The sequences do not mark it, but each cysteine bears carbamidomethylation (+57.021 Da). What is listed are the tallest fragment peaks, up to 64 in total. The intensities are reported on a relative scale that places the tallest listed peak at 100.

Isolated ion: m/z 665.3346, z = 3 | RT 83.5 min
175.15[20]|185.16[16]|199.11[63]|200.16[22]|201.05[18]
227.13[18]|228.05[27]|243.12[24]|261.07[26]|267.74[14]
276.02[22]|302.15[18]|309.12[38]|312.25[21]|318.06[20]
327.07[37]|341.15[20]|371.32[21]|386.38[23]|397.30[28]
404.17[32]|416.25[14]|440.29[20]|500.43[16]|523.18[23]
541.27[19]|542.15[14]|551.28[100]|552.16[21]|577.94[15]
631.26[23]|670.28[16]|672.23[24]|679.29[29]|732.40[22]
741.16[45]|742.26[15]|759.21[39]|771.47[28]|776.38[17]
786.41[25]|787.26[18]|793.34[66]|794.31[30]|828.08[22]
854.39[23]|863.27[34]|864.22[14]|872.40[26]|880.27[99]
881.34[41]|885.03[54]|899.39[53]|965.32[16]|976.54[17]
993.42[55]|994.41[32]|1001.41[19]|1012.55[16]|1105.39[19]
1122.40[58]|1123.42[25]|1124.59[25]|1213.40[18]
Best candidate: ESQLTEAIELSNQFQTR
Confidence: 99%
Molecular formula: C84H136N24O32 | Monoisotopic mass: 1992.9752 Da | Cleavages seen: 10 of 16 | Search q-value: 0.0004 | From protein: Cell division protein ZapA (HMPREF0389_00121, D6GRB6) | Location: 129-145 | Precursor neutral mass: 1992.982 Da
Peak identities: 175.15 y1, 199.11 b2-H2O, 276.02 y2, 327.07 b3-H2O, 397.30 y6++, 404.17 y3, 541.27 b5-H2O, 551.28 y4, 552.16 y4 isotope, 670.28 b6-H2O, 679.29 y5, 759.21 b7, 793.34 y6, 794.31 y6 isotope, 854.39 b8-H2O, 872.40 b8, 880.27 y7, 881.34 y7 isotope, 993.42 y8, 994.41 y8 isotope, 1001.41 b9, 1122.40 y9, 1123.42 y9 isotope

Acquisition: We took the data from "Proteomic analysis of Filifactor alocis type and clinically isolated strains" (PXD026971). This one is from Filifactor alocis. Conditions of this sample: material: cells; medium: fastidious anaerobe agar; time: 3 days; extract: tryptic digest (PreOmics iST). Proteins were subjected to digestion with trypsin. MS/MS on Orbitrap Fusion, fragmentation by HCD. Fragment masses are of low resolution, good to about 0.5 m/z.